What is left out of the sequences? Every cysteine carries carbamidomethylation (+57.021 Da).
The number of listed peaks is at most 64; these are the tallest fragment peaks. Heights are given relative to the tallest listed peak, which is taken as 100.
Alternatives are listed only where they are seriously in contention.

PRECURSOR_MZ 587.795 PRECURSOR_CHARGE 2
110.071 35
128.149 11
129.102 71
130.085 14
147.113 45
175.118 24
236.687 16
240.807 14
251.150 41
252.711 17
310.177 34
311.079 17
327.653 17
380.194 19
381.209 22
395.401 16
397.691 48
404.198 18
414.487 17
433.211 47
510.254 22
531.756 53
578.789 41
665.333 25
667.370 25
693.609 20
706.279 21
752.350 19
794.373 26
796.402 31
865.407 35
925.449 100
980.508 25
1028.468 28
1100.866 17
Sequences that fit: {"ERELHEAYK": "almost certain"}
Modifications: none
Chemical formula: C51H79N15O17
Bonds covered: 4 of 8
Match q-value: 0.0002
Source protein: LIM and calponin homology domains-containing protein 1 (LIMCH1, Q9UPQ0)
Protein positions: 423-431
Protein's organism: Homo sapiens
Residues whose order the peaks leave open: E1-H5
Peak assignments: y1 (147.113); y2 (310.177); y3 (381.209); y4 (510.254); b5 (665.333); b6 (794.373); b6++ (397.691); b7 (865.407); b7++ (433.211); b8 (1028.468); y1-H2O (129.102); y1-NH3 (130.085); precursor-H2O++ (578.789); int. LH (251.150); imm. H (110.071)

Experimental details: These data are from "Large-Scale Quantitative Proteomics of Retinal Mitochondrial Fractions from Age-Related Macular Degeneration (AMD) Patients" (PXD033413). The material is from Homo sapiens. The sample: material: retinal pigment epithelium, organelle-enriched fraction; clinical group: early AMD (Minnesota Grading System stage 2). Protein cleavage by trypsin. Instrument | Orbitrap Fusion Lumos.